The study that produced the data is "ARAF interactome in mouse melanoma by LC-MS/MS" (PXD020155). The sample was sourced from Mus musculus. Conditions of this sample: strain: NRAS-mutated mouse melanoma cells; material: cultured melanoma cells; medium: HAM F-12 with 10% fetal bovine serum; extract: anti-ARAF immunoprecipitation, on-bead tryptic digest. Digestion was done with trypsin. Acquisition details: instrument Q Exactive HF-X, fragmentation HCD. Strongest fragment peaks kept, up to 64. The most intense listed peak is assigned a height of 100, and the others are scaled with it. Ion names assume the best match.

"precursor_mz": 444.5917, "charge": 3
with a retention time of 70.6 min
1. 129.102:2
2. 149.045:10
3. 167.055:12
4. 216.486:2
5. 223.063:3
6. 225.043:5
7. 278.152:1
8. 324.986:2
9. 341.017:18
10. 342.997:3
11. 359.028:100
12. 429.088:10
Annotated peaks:
* 278.15 = y2 +MK
* 129.10 = y1-H2O
Best hit: KDLLDIIKDMK, tentative